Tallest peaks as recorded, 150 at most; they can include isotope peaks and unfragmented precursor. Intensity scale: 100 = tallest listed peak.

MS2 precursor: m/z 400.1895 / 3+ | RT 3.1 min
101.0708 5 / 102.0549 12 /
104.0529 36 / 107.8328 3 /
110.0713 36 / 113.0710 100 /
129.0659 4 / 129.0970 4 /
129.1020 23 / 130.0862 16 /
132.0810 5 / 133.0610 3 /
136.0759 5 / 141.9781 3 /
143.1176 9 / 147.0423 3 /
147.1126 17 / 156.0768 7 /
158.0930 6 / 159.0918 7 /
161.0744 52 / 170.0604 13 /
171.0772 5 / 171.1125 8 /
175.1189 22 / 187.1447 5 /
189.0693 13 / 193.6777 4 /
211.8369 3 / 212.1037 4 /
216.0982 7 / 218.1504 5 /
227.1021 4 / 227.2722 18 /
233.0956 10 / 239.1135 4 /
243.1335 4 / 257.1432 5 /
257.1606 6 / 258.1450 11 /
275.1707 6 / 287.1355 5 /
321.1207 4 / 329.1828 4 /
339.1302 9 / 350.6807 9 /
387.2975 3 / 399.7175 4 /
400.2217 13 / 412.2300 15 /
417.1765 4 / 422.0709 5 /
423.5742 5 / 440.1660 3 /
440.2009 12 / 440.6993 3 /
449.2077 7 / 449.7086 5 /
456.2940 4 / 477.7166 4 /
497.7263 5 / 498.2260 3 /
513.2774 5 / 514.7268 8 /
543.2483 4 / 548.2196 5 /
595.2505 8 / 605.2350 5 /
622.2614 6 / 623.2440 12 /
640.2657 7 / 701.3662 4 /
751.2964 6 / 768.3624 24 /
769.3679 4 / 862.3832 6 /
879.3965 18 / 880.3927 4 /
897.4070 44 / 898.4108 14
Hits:
  IGMEN[Ammonia-loss]GTTHQK, moderate
Neutral mass: 1197.547 Da
Ion assignments: 147.11 y1; 275.17 y2; 412.23 y3; 513.28 y4; 257.14 y4++; 768.36 y7; 897.41 y8; 449.21 y8++; 514.73 y9++; 171.11 b2; 129.10 y1-H2O; 130.09 y1-NH3; 257.16 y2-H2O; 258.15 y2-NH3; 879.40 y8-H2O; 440.20 y8-H2O++; 143.12 a2; 101.07 imm Q; 102.05 imm E; 104.05 imm M; 110.07 imm H; 440.70 y8-H2O++ iso1; 449.71 y8++ iso1; 769.37 y7 iso1; 880.39 y8-H2O iso1; 898.41 y8 iso1

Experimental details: The proteins underwent trypsin digestion. Dissociation method: HCD.